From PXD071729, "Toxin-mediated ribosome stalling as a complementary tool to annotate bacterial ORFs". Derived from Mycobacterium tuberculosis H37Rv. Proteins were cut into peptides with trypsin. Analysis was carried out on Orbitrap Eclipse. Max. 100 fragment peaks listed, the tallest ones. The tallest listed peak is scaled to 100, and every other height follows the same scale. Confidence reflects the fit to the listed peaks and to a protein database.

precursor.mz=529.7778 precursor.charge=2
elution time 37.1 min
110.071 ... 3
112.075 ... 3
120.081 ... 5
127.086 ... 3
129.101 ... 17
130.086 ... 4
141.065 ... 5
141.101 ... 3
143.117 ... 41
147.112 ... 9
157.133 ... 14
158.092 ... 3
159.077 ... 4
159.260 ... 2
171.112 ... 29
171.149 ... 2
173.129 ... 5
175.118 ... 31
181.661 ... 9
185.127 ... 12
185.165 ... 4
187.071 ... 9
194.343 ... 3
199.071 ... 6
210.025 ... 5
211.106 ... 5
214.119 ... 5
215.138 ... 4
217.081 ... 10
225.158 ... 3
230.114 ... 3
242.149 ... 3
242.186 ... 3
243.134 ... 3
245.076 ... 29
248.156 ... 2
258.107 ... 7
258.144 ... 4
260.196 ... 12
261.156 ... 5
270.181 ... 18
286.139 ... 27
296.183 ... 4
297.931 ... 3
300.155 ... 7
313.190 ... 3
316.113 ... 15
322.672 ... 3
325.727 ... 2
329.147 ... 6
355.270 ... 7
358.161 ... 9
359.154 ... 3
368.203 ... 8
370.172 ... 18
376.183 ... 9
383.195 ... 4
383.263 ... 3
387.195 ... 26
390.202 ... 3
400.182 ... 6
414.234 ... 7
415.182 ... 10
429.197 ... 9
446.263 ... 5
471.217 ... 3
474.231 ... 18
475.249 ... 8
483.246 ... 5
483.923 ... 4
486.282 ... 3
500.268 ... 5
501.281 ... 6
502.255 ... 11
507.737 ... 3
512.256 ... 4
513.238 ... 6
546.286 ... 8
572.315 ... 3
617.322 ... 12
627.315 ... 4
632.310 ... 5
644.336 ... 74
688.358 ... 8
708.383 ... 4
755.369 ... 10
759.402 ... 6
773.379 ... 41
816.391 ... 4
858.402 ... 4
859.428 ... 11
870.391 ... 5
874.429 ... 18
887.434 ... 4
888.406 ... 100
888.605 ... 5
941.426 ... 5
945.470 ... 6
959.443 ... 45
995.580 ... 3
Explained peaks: 147.112 y1, 261.156 y2, 376.183 y3, 475.249 y4, 546.286 y5, 617.322 y6, 688.358 y7, 759.402 y8, 874.429 y9, 945.470 y10, 185.127 b2, 300.155 b3, 129.101 y1-H2O, 130.086 y1-NH3, 359.154 y3-NH3, 429.197 y9-NH3^2, 157.133 a2
Sequence: LADAAAAVDNK [0.90]
Modified residues: none; Elemental formula: C44H75N13O17; Calculated monoisotopic mass: 1057.5404 Da; Error: +0.6 ppm; Matched intensity: 16%; Backbone bonds with an ion: 10 of 10; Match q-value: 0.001; Taxon: Mycobacterium tuberculosis; Observed mass: 1057.541 Da; Specificity: one end was not made by the enzyme; Order not fixed by the main ion series: none